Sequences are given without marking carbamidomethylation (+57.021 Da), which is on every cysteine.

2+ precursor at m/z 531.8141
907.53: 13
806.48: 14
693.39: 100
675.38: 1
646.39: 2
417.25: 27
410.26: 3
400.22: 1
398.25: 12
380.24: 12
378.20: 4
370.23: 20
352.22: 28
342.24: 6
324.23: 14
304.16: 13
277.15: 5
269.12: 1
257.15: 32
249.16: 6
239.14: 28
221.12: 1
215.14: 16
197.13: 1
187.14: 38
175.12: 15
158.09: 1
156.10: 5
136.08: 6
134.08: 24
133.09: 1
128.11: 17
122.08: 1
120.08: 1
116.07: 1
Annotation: a1 (128.11), immonium Y (136.08), b1 (156.10), y1-NH3 (158.09), y1 (175.12), int. TL-CO (187.14), int. TL-H2O (197.13), int. TL (215.14), b2-H2O (239.14), int. LY-CO (249.16), b2 (257.15), int. LY (277.15), y2 (304.16), a3 (342.24), b3-H2O (352.22), b3 (370.23), int. TLY (378.20), y3-NH3 (400.22), y3 (417.25), b5 (646.39), y5-H2O (675.38), y5 (693.39), y6 (806.48), y7 (907.53)
Match: [Acetyl]-ITLYLIER
Reliability: confident
Elemental formula: C50H83N11O14
Calculated mass: 1061.6121 Da
Mass error: +1.5 ppm
Explained intensity: 85%
Bond coverage: 6 of 7
Taxon: Homo sapiens
Precursor neutral mass: 1061.614 Da
Stretches of unproven order: Y4-L5

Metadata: organism=Homo sapiens. Cleaved with trypsin. Precursor fragmentation: HCD.